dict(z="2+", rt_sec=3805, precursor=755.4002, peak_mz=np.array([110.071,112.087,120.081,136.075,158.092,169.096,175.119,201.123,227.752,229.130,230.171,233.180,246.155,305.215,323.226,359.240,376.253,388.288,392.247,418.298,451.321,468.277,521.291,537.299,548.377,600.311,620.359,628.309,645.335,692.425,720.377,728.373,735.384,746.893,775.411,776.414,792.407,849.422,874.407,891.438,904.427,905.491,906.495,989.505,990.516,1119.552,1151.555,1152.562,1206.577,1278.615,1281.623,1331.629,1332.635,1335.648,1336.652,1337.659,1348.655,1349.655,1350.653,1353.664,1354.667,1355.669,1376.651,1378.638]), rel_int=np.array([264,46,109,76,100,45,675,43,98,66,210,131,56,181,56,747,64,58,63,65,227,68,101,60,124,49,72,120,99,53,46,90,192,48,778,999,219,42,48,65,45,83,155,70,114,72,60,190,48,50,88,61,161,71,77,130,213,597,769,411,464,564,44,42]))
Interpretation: (+304.21)-SEVDGLMDLAR 99%
Chemical formula: C57[13C]7H109N15[15N]2O22S; Monoisotopic mass: 1508.7829 Da; Mass error: +1.9 ppm; Bonds covered: 9 of 10; From protein: Dehydrodolichyl diphosphate synthase complex subunit DHDDS (DHDDS, Q86SQ9); Protein's organism: Homo sapiens; Order taken from the database: M7-D8
Matched peaks:
- 112.087: immonium R-NH3
- 158.092: y1-NH3
- 175.119: y1
- 229.130: y2-NH3
- 246.155: y2
- 305.215: whole tag
- 359.240: y3
- 392.247: b1
- 521.291: b2
- 620.359: b3
- 735.384: b4
- 746.893: precursor-NH3^2+
- 775.411: y7
- 792.407: b5
- 905.491: b6
- 989.505: y9
- 1151.555: b8

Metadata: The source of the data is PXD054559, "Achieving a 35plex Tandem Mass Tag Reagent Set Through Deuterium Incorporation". The sample is from Homo sapiens. Sample details: material: cells. The digest was prepared with trypsin. Ion dissociation was performed by HCD.